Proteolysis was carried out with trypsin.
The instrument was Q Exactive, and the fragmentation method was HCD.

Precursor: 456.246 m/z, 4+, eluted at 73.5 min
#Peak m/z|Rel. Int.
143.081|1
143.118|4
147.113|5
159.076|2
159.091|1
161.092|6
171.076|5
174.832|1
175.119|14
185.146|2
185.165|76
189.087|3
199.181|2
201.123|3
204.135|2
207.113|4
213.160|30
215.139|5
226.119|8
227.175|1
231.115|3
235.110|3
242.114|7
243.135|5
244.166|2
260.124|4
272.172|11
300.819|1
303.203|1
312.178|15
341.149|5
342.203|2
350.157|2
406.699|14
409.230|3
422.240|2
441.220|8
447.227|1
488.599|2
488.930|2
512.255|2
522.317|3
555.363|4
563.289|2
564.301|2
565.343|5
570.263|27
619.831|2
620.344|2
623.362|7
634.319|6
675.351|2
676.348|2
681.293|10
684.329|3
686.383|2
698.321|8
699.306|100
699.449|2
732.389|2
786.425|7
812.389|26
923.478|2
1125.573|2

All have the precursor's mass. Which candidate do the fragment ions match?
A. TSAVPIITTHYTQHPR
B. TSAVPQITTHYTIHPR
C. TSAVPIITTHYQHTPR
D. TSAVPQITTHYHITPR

Candidate B, TSAVPQITTHYTIHPR. Matches (b and y ions) = 7 for A, 14 for B, 6 for C and 12 for D.

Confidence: 0.99
Ion assignments: 161.092 a2; 171.076 b2-18; 175.119 y1; 189.087 b2; 242.114 b3-18; 260.124 b3; 272.172 y2; 409.230 y3; 488.599 y12^3; 488.930 y12^3 13C; 522.317 y4; 563.289 y9^2; 619.831 y10^2; 623.362 y5; 675.351 y11-17^2; 732.389 y12^2; 786.425 y6; 923.478 y7; 1125.573 y9